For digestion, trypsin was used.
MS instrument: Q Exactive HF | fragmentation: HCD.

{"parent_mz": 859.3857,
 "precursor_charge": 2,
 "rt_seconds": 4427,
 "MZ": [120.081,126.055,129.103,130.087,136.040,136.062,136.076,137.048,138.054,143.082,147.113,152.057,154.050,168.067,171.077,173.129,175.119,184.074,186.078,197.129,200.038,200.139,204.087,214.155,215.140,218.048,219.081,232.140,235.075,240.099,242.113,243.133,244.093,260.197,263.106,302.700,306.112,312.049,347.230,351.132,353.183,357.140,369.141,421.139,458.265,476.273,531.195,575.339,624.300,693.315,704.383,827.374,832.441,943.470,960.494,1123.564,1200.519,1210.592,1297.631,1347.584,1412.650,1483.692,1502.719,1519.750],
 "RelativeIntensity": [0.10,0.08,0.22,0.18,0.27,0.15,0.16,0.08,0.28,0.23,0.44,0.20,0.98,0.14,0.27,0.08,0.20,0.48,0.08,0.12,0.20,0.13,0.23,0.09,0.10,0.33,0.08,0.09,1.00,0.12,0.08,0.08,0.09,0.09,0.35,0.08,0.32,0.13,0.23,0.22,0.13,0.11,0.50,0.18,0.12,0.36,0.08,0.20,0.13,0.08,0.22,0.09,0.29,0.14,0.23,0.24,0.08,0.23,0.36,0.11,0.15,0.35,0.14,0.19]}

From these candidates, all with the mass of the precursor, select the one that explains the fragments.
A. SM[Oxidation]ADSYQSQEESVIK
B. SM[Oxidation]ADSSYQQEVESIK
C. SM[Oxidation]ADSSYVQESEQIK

It's B: SM[Oxidation]ADSSYQQEVESIK. b and y ions matched: 12 for A, 16 for B and 11 for C.

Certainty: very strong, 99%
Identified fragments:
| m/z | ion |
|---|---|
| 147.11 | y1 +K |
| 260.20 | y2 +I |
| 347.23 | y3 +S |
| 476.27 | y4 +E |
| 575.34 | y5 +V |
| 704.38 | y6 +E |
| 832.44 | y7 +Q |
| 960.49 | y8 +Q |
| 1123.56 | y9 +Y |
| 1210.59 | y10 +S |
| 1297.63 | y11 +S |
| 1412.65 | y12 +D |
| 1483.69 | y13 +A |
| 235.08 | b2 +SM[Oxidation] |
| 306.11 | b3 +A |
| 421.14 | b4 +D |
| 129.10 | y1-H2O |
| 130.09 | y1-NH3 |
| 458.27 | y4-H2O |
| 943.47 | y8-NH3 |
| 171.08 | b2-CH4SO |
| 242.11 | b3-CH4SO |
| 357.14 | b4-CH4SO |
| 219.08 | internal M[Oxidation]A |
| 136.08 | immonium Y |